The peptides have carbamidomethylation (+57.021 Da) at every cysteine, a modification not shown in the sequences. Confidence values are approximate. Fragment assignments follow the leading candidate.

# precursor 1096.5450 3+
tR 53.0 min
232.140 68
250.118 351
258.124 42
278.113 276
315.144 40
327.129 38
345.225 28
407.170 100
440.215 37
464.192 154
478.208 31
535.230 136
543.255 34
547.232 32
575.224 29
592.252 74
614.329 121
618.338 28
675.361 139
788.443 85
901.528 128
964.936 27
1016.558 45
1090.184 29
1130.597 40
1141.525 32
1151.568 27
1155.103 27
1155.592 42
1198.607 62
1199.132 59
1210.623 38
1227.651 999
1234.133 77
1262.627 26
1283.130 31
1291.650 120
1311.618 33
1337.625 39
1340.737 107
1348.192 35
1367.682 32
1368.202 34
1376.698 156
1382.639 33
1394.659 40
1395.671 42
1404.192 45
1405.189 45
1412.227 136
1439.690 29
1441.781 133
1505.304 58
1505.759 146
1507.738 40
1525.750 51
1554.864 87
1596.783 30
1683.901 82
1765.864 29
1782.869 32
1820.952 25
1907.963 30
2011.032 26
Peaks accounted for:
- 232.140: y2
- 345.225: y3
- 618.338: y5
- 675.361: y6
- 788.443: y7
- 901.528: y8
- 1016.558: y9
- 1130.597: y10
- 1227.651: y11
- 614.329: y11²⁺
- 1340.737: y12
- 1441.781: y13
- 1554.864: y14
- 1683.901: y15
- 1820.952: y16
- 1155.103: y21²⁺
- 1198.607: y22²⁺
- 1234.133: y23²⁺
- 1291.650: y24²⁺
- 1348.192: y25²⁺
- 1376.698: y26²⁺
- 1210.623: y11-NH3
- 1283.130: y24-NH3²⁺
- 1367.682: y26-H2O²⁺
- 327.129: int PND
- 407.170: int GYW
- 440.215: int IPND
- 464.192: int GYWG
Possible sequences:
1. KGYWGLDASAQTTSHELTIPNDLIGCIIGR via the M+1 peak	90%
Modified residues: only the fixed ones; Intensity explained: 58%; Bonds covered: 20 of 29; Taxon: Homo sapiens; Precursor neutral mass: 3286.613 Da (M+1 peak); Residues whose order the peaks leave open: K1-W4, A10-S14, C26-I27, G29-R30

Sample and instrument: Species: Homo sapiens. Fragmentation type: HCD.